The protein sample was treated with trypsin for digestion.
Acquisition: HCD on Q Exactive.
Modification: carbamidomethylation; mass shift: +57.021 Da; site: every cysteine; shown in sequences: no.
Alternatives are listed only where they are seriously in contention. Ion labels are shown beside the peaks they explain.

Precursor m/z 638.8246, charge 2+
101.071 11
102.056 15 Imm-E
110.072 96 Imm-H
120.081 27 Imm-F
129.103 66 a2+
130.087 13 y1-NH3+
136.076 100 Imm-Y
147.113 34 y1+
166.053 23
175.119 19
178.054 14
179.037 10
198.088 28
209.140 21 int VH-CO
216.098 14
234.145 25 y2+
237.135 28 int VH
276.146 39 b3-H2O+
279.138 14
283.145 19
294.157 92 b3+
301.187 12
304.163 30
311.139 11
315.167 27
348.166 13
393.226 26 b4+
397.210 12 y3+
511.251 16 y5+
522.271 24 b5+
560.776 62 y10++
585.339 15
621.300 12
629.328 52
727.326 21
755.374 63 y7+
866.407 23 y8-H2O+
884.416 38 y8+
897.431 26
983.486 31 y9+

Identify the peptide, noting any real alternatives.
  GVHVEPFGGYSK (0.99)

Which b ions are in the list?
b3, b4 and b5.

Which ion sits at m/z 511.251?
m/z: 511.251 | Ion: y5+ | Description: the last 5 residues (GGYSK), charge 1+

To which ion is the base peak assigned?
The peak at m/z 136.076 belongs to Imm-Y, i.e. the immonium ion of tyrosine.